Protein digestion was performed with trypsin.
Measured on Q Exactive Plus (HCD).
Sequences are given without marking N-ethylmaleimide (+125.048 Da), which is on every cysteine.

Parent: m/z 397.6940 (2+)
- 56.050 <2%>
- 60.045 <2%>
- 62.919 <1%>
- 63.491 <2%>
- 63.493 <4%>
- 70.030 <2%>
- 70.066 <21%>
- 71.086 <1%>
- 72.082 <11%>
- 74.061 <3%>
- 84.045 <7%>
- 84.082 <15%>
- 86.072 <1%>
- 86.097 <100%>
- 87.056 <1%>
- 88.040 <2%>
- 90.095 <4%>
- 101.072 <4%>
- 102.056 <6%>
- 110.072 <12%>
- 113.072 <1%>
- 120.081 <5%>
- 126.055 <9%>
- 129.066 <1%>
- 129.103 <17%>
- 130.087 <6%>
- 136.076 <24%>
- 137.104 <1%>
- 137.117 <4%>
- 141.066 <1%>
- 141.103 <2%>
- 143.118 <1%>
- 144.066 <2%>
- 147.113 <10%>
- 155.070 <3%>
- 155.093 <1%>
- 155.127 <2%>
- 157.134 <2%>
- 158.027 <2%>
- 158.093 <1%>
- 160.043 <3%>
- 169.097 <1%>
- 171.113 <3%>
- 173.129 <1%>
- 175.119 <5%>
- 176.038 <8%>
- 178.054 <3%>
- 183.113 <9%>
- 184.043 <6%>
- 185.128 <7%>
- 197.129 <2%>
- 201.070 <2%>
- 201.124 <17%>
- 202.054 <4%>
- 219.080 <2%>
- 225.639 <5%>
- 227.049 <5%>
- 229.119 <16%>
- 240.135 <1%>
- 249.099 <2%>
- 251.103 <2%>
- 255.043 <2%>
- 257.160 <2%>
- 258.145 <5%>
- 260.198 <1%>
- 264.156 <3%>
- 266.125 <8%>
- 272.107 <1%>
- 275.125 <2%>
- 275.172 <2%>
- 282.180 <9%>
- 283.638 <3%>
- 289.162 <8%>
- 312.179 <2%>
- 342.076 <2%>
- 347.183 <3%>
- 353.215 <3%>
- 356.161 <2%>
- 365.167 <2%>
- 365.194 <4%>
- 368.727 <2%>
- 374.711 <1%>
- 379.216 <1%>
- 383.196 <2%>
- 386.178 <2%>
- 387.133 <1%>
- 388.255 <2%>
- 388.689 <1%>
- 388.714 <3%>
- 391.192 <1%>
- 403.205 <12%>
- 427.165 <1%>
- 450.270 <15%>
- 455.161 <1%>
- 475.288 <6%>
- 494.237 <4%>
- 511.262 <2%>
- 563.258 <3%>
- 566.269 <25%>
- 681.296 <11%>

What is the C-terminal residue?
The residue is arginine (R).

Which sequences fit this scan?
LDYNGGR (95%)

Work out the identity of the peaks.
- immonium L/I, 86.097
- y5, 566.269
- immonium Y, 136.076
- a2, 201.124
- b2, 229.119
- y4, 403.205
- y6, 681.296
- y3, 289.162
- y1, 175.119
- y5^2, 283.638
- y4-17, 386.178
- immonium D, 88.040
- y5-17^2, 275.125
- prec-18^2, 388.689
- y1-17, 158.093
- immonium N, 87.056

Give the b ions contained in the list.
b2.